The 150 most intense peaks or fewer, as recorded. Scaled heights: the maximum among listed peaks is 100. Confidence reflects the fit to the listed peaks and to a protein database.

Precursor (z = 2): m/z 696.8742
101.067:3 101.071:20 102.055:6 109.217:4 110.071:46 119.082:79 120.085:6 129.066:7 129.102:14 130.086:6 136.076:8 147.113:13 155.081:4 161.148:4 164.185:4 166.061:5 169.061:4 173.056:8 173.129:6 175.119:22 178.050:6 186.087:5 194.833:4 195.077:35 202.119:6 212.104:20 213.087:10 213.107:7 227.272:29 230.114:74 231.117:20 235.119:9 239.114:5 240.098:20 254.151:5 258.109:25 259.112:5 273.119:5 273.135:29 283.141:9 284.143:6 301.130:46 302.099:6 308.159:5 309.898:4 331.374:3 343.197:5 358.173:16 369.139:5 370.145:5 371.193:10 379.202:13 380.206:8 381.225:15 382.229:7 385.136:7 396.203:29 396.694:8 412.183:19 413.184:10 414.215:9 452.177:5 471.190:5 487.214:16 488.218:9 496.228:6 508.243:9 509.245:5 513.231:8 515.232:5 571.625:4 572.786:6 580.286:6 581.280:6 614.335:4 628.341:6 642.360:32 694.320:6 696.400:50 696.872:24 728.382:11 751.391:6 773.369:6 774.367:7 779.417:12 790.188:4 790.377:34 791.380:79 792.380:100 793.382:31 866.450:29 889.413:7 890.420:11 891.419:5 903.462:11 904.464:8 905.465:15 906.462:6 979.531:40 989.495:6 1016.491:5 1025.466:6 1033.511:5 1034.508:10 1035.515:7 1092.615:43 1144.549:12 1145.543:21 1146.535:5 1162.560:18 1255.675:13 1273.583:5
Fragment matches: y1 +R at 175.119, y6 at 642.360, y7 +H at 779.417, y8 +S at 866.450, y9 +L at 979.531, y10 +L at 1092.615, y11 +Y at 1255.675, y11²⁺ at 628.341, b2 +HY at 301.130, b3 +L at 414.215, b5 +LS at 614.335, b6 +H at 751.391, y2-NH3 at 273.119, b3-H2O at 396.203, a2 at 273.135, prec²⁺ at 696.872, internal AIAD at 371.193, immonium H at 110.071, immonium Y at 136.076
Assignment: HYLLSHPAIADR
Reliability: 99%
Monoisotopic mass: 1391.7310 Da
Matched intensity: 25%
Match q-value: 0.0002
Neutral mass: 1391.734 Da

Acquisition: Proteins were proteolysed with trypsin. The experiment used HCD for fragmentation.